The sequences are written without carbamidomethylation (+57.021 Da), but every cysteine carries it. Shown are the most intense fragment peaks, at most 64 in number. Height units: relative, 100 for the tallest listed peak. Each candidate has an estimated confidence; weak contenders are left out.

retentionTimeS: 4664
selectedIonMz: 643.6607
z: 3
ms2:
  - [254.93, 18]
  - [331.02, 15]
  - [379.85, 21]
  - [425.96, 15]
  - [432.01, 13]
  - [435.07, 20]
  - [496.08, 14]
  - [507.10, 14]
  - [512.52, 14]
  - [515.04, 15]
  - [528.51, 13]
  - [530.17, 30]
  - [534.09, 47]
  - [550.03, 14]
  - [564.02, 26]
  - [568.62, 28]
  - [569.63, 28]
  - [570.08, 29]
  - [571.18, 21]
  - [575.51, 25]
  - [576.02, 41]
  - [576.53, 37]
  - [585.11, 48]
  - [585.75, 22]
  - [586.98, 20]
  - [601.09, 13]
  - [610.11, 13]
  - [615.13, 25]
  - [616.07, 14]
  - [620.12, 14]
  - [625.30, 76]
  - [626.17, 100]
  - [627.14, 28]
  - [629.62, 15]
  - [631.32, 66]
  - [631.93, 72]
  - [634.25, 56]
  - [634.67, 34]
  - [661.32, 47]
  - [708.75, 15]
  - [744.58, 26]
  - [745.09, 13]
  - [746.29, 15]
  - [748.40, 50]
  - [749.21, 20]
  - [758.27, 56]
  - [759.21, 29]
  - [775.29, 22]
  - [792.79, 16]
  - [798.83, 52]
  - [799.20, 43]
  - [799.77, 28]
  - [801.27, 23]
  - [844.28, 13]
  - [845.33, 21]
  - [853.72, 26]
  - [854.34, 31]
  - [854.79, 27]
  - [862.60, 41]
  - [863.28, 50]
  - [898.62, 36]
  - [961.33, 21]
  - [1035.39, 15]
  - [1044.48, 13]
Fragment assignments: 661.32 [y_5]; 862.60 [y_7 +SN]; 432.01 [y_7^2+]; 744.58 [y_14^2+]; 626.17 [b_13-H2O^2+]
Call: ETNPAADVAVVSNPEFLR
Est. probability: 99%
Mods: none
Chemical formula: C84H133N23O29
Precursor mass error: -1.9 ppm
Share of listed intensity explained: 12%
Bond coverage: 3 of 17

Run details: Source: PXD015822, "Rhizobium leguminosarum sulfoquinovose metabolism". Sample species: Rhizobium cf. leguminosarum. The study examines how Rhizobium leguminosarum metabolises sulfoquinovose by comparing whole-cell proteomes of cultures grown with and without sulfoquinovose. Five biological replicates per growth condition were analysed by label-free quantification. Experimental condition: material: whole cell lysate; treatment: sulfoquinovose. Proteins were cut into peptides with trypsin. Run on LTQ Orbitrap Elite, fragmented with CID. Low-resolution MS/MS; allow 0.5 m/z on fragment masses.